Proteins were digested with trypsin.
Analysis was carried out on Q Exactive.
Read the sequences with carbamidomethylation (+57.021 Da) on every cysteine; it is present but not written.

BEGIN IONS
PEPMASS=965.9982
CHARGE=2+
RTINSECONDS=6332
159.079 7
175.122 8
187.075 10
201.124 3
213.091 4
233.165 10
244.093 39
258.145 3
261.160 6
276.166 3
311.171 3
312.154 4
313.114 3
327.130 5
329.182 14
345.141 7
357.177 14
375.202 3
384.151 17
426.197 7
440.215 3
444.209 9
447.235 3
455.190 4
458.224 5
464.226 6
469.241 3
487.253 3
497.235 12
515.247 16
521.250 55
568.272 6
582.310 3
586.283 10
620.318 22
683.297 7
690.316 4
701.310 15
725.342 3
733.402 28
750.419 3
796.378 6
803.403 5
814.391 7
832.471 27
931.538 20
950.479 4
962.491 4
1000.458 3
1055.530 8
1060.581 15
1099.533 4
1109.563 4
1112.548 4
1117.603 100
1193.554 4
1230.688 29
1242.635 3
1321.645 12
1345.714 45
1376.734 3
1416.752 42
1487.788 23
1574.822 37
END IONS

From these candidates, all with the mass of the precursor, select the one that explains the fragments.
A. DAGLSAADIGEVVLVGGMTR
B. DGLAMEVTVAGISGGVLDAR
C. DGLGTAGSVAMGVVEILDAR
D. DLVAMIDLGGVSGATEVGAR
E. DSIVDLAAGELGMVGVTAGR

A; DAGLSAADIGEVVLVGGMTR. The counts of b and y ions that match are 23 for A, 3 for B, 5 for C, 1 for D and 1 for E.

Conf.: 99%
Fragment assignments: int(LS) (201.12) | b3 (244.09) | int(GLS) (258.15) | y2 (276.17) | a4 (329.18) | int(SAAD) (345.14) | b4 (357.18) | b5-18 (426.20) | b5 (444.21) | y4 (464.23) | a6 (487.25) | b6-18 (497.24) | b6 (515.25) | y5 (521.25) | b7-18 (568.27) | b7 (586.28) | y6 (620.32) | b8-18 (683.30) | b8 (701.31) | y7 (733.40) | b9-18 (796.38) | b9 (814.39) | y8 (832.47) | y9 (931.54) | b11 (1000.46) | y10 (1060.58) | b12 (1099.53) | y11 (1117.60) | y12 (1230.69) | y13 (1345.71) | y14 (1416.75) | y15 (1487.79) | y16 (1574.82)